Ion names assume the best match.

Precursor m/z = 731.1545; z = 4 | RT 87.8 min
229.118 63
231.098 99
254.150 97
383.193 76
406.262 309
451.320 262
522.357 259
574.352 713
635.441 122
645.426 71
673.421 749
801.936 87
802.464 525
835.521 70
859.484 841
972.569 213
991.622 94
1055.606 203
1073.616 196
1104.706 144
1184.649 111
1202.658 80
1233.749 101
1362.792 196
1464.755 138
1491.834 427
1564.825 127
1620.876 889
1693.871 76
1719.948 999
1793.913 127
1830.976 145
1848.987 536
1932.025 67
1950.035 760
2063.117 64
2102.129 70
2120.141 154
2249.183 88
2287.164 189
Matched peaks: 451.32 y1 +K[TMTpro], 522.36 y2 +A, 635.44 y3 +L, 835.52 y5 +AE, 991.62 y6 +R, 1104.71 y7 +L, 1233.75 y8 +E, 1362.79 y9 +E, 1491.83 y10 +E, 1620.88 y11 +E, 1719.95 y12 +V, 1848.99 y13 +E, 1950.04 y14 +T, 2063.12 y15 +L, 2120.14 y16 +G, 2249.18 y17 +E, 406.26 b1 +[TMTpro]-T, 574.35 b3 +PA, 673.42 b4 +V, 802.46 b5 +E, 859.48 b6 +G, 972.57 b7 +L, 1073.62 b8 +T, 1202.66 b9 +E, 2287.16 b18, 801.94 y11-H2O++, 1830.98 y13-H2O, 1932.03 y14-H2O, 2102.13 y16-H2O, 1055.61 b8-H2O, 1184.65 b9-H2O, 645.43 a4, 229.12 int. VE, 231.10 int. TE
Peptide: [TMTpro]-TPAVEGLTEVEEEELRAELAK[TMTpro] - 99%
PTMs: a TMTpro tag on the N-terminus and a TMTpro tag on K21; Monoisotopic mass: 2920.5890 Da; Error: -0.0 ppm; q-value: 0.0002; Species: Rattus norvegicus; Residues whose order the peaks leave open: P2-A3, A17-E18

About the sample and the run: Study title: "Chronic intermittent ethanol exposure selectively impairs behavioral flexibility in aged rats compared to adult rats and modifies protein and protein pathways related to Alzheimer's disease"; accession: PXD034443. Sample species: Rattus norvegicus. Experimental condition: material: hippocampus; time: young adult (8 weeks old at start); tmt mix: ethanol gavage and water gavage rats; fraction: 12. The peptides result from digestion with trypsin. Instrument | Q Exactive HF.